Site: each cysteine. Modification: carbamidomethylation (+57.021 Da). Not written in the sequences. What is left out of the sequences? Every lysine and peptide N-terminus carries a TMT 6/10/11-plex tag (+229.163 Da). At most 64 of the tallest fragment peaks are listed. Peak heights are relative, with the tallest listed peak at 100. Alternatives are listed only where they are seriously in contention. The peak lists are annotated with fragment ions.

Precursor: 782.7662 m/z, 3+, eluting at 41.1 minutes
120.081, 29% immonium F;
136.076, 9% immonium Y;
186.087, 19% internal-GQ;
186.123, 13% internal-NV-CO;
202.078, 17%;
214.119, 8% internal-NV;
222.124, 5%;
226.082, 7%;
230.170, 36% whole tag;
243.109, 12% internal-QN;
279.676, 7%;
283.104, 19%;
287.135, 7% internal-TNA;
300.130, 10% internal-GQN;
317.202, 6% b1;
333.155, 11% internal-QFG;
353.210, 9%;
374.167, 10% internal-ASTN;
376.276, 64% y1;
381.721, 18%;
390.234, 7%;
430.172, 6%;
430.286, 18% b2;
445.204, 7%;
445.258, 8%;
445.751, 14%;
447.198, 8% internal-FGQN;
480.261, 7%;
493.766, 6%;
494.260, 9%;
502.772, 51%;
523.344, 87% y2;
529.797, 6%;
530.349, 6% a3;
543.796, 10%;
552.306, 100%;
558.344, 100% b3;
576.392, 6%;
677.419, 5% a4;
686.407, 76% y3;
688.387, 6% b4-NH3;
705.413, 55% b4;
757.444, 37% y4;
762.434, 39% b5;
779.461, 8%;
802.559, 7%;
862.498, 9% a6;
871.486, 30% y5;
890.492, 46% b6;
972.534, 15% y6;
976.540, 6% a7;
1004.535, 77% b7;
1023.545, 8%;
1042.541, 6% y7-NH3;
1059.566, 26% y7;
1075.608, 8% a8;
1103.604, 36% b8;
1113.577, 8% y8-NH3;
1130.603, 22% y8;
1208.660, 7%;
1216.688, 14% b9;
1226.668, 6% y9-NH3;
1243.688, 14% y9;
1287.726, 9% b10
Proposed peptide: SLQFGQNVLASTNAYFK - confident, 99%
Modifications: only the fixed ones; Theoretical neutral mass: 2345.2785 Da; Precursor error: -0.7 ppm; Share of listed intensity explained: 74%; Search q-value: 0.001; Observed mass: 2345.277 Da; Order not fixed by the main ion series: none

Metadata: Species sampled: Chryseobacterium sp. P567. Digested with trypsin. Spectra from Orbitrap Exploris 480, fragmentation method HCD.